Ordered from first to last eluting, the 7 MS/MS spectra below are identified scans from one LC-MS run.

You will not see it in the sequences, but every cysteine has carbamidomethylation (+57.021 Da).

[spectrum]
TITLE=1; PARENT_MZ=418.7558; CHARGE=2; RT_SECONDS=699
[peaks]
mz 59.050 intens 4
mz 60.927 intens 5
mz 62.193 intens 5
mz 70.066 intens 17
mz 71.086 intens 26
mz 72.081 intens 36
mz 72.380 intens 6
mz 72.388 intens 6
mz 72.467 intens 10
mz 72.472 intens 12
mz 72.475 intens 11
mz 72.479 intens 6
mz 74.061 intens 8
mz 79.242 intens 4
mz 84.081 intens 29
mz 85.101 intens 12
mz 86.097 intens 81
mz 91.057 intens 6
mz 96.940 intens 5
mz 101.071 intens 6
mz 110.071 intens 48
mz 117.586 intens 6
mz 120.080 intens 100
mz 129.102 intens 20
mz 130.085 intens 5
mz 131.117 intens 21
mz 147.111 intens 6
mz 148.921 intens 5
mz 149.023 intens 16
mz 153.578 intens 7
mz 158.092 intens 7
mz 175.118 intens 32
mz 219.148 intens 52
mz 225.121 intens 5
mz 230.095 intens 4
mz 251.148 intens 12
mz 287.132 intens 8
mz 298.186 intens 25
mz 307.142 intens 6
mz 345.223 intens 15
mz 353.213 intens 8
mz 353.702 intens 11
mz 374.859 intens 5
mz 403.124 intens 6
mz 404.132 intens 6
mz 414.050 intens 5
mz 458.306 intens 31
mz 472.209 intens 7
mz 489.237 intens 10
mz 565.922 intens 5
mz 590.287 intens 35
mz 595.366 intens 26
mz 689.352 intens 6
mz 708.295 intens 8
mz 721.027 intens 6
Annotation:
ion	m/z
y1+	175.118
y3+	345.223
y4+	458.306
y5+	595.366
y5++	298.186
y1-NH3+	158.092
y6-NH3++	353.702
b2-NH3+	225.121
imm V	72.081
imm L/I	86.097
imm Q	101.071
imm H	110.071
Peptide candidates: {"LQHLAVR": 0.95}
Precursor mass error: -6.9 ppm
Intensity explained: 37%

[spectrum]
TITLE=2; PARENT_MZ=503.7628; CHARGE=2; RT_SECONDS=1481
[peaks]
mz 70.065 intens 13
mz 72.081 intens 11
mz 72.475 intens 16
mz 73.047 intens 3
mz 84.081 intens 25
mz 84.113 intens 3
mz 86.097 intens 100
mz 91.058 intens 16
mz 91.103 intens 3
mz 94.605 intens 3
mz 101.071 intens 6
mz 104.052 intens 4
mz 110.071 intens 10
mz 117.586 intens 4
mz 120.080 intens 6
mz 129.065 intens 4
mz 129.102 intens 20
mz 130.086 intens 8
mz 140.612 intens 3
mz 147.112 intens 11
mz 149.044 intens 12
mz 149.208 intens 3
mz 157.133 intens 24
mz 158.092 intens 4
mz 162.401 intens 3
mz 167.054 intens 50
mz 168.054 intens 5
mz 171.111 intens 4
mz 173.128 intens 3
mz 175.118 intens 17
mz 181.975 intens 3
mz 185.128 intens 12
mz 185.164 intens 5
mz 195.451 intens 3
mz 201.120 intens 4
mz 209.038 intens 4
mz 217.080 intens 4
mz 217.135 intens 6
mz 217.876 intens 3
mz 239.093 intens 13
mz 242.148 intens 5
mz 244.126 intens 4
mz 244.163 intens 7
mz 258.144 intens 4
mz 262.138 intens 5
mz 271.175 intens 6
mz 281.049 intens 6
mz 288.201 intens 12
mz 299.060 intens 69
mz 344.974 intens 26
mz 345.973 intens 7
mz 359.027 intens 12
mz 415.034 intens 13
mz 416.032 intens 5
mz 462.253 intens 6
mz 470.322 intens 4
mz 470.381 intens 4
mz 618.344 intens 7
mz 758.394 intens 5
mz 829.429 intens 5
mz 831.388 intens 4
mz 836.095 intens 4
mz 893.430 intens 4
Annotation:
ion	m/z
y1+	147.112
y2+	262.138
y4+	462.253
y6+	618.344
y9+	893.430
b2+	185.128
b3+	242.148
y1-H2O+	129.102
y1-NH3+	130.086
y2-H2O+	244.126
a2+	157.133
imm V	72.081
imm K-NH3	84.081
imm L/I	86.097
imm M	104.052
Peptide candidates: {"LAGM[+15.9949]GVSIDK": 0.99}
Precursor mass error: -5.4 ppm
Intensity explained: 37%

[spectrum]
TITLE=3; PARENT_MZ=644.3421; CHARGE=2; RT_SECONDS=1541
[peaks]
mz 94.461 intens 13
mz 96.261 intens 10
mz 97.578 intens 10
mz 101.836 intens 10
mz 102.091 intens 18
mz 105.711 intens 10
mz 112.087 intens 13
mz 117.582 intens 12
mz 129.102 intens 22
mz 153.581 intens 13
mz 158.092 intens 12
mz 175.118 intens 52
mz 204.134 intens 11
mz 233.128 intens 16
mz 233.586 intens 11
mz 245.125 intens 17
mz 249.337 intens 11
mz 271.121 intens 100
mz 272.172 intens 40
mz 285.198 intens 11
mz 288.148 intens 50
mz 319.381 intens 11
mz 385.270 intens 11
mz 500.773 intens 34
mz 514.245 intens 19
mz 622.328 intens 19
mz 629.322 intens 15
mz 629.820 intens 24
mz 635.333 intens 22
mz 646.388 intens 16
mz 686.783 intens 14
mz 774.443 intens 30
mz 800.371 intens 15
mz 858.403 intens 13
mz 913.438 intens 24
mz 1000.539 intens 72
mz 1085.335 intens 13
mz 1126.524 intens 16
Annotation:
ion	m/z
y1+	175.118
y6+	646.388
y7+	774.443
y9+	1000.539
y9++	500.773
b2+	288.148
b4+	514.245
b7+	800.371
y1-NH3+	158.092
y2-NH3+	245.125
b2-NH3+	271.121
precursor-H2O++	635.333
imm R-NH3	112.087
Peptide candidates: {"MRPEQGTLISR": 0.99}
Precursor mass error: -5.3 ppm
Intensity explained: 54%

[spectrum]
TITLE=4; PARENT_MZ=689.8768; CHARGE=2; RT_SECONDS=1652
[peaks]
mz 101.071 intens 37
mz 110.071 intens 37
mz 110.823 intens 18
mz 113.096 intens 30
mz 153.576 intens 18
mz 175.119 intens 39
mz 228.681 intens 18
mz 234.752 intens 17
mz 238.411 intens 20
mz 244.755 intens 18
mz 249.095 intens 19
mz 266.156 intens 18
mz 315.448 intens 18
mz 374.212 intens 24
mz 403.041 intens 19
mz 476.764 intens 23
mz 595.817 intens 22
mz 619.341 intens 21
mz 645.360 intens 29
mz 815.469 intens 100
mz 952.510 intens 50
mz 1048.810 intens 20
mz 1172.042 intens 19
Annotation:
ion	m/z
y1+	175.119
y6+	645.360
y8+	815.469
y9++	476.764
y11-H2O++	595.817
imm Q	101.071
imm H	110.071
Peptide candidates: {"LGQQHGLSAQALR": 0.90}
Precursor mass error: -6.3 ppm
Intensity explained: 45%

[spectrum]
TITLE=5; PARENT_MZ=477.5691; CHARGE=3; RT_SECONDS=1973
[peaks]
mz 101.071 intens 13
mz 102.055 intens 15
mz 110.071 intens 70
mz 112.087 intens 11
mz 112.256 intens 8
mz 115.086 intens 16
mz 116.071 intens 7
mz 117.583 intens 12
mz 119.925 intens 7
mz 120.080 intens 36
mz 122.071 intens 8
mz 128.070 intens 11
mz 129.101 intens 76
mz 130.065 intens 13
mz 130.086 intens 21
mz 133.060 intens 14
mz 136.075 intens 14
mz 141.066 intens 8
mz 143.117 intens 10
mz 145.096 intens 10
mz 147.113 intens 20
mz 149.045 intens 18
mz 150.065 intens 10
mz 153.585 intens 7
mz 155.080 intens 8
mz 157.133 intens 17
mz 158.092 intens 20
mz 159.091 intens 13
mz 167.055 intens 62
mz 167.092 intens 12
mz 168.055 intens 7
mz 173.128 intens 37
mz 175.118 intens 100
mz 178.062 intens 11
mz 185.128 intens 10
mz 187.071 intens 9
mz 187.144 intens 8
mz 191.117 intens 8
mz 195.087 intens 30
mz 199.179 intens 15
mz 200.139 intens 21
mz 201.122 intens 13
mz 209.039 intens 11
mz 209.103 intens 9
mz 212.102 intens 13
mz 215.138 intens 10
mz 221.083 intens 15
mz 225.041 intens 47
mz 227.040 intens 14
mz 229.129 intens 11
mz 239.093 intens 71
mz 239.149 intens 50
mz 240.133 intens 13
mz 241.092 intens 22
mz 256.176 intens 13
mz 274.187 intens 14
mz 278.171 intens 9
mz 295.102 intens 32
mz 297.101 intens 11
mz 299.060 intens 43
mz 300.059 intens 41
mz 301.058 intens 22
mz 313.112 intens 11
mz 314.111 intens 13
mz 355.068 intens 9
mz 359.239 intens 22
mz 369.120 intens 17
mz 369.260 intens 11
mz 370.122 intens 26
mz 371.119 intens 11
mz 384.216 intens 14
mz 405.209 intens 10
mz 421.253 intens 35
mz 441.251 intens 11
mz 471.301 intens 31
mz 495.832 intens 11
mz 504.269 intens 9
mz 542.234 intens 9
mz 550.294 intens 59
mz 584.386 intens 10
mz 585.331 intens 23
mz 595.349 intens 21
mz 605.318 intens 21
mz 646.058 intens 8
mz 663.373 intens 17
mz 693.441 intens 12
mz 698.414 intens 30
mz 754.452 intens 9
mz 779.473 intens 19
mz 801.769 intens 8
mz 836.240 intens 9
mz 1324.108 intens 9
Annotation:
ion	m/z
y1+	175.118
y2+	274.187
y3+	421.253
y4+	550.294
y5+	663.373
b2+	195.087
y1-NH3+	158.092
y2-H2O+	256.176
a2+	167.092
imm E	102.055
imm H	110.071
imm R-NH3	112.087
imm F	120.080
Peptide candidates: {"GHPSSSAGSLEFVR": 0.90}
Precursor mass error: -6.6 ppm
Intensity explained: 24%

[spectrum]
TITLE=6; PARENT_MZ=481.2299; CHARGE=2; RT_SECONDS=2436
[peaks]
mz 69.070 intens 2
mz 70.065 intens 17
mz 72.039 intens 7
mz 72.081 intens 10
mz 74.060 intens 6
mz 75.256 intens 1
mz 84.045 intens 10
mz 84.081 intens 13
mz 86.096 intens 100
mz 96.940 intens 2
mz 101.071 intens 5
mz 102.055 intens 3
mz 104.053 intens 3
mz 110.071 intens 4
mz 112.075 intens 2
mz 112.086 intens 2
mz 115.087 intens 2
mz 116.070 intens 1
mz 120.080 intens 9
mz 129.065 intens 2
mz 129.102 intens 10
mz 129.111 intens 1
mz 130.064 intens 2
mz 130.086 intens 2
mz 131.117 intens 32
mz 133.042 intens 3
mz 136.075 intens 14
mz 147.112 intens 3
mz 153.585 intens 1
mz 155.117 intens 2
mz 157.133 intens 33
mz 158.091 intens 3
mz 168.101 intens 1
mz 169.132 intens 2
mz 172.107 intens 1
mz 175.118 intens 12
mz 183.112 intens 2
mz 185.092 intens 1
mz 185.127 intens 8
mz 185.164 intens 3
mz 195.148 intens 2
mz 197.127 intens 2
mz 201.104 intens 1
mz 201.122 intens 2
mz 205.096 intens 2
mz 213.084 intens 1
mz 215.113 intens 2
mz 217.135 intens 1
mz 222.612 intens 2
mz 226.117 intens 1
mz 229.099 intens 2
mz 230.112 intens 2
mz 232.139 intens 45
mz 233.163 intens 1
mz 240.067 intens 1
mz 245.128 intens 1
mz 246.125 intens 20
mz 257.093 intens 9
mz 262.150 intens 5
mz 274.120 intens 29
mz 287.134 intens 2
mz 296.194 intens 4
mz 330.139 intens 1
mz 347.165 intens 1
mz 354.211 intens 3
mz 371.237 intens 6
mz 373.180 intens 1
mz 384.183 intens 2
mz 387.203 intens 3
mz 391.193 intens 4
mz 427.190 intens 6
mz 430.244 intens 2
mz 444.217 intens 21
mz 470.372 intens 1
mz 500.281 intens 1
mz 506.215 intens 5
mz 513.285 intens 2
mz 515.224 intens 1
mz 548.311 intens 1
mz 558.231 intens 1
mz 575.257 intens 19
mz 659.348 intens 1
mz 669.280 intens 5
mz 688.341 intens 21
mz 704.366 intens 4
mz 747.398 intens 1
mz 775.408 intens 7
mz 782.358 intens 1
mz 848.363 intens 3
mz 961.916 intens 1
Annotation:
ion	m/z
y1+	175.118
y2+	232.139
y3+	347.165
y4+	444.217
y4++	222.612
y5+	575.257
y6+	688.341
y7+	848.363
b2+	274.120
b3+	387.203
y1-NH3+	158.091
y2-NH3+	215.113
y3-NH3+	330.139
y4-NH3+	427.190
y5-NH3+	558.231
a2+	246.125
int PD-CO	185.092
int MP-CO	201.104
int PD	213.084
int IM-CO	217.135
int MP	229.099
int IM	245.128
imm P	70.065
imm L/I	86.096
imm M	104.053
imm R-NH3	112.086
imm R	129.111
imm C(cam)	133.042
Peptide candidates: {"LCIMPDGR": 0.99}
Precursor mass error: -7.1 ppm
Intensity explained: 54%
Likely co-fragmented peptide: AIAGFEPVR (2+), giving b2+ 185.127, y3+ 371.237, y4+ 500.281, y6+ 704.366, y7+ 775.408

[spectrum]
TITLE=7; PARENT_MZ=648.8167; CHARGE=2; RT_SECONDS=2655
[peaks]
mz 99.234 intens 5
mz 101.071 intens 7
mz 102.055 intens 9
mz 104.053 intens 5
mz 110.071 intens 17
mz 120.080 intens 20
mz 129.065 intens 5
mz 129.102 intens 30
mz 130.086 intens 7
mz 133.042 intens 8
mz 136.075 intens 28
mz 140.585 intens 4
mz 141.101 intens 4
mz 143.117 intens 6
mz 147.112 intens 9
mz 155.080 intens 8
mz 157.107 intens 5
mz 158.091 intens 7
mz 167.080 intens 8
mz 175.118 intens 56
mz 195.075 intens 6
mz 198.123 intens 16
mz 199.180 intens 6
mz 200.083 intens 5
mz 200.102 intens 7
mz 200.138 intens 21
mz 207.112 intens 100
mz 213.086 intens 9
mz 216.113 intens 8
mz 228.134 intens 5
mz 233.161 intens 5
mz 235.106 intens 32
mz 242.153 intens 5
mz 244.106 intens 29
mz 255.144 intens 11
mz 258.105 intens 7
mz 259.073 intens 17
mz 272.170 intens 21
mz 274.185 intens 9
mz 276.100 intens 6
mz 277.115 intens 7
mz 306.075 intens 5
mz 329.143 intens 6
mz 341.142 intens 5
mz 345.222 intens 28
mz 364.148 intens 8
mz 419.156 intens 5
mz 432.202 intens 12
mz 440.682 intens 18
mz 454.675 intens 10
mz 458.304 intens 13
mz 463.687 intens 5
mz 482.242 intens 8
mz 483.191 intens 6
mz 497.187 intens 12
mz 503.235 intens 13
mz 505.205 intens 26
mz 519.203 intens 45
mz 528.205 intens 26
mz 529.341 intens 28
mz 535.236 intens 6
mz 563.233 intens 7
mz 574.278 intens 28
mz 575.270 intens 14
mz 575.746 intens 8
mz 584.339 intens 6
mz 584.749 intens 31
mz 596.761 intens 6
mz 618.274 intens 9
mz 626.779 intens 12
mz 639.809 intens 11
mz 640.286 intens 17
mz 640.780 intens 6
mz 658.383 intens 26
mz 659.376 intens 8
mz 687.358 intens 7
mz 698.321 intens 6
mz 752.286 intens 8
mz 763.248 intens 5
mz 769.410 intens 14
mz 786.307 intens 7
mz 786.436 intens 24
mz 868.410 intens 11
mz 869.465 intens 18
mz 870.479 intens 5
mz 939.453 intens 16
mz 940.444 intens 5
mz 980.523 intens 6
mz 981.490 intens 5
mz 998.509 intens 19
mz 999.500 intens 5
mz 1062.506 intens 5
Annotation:
ion	m/z
y1+	175.118
y2+	274.185
y3+	345.222
y4+	458.304
y5+	529.341
y6+	658.383
y7+	786.436
y9+	1062.506
b2+	235.106
b3+	364.148
y1-H2O+	157.107
y1-NH3+	158.091
y7-NH3+	769.410
a2+	207.112
precursor-H2O++	639.809
int QEA	329.143
imm Q	101.071
imm E	102.055
imm M	104.053
imm F	120.080
Peptide candidates: {"SFEM[+15.9949]QEALAVR": 0.90}
Precursor mass error: +0.7 ppm
Intensity explained: 34%

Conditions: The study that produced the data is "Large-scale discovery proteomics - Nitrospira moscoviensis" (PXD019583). The analysed material came from Nitrospira moscoviensis. Experimental condition: run type: fraction series; strain: M-1; genome: NZ_CP011801.1; material: cells; medium: NOB mineral salts medium with nitrite; setting: membrane bioreactor, steady state; extract: soluble protein fraction, high pH reversed-phase fractionated; fraction: high pH fraction 4. The proteins were cleaved with trypsin. Spectrometer: Q Exactive.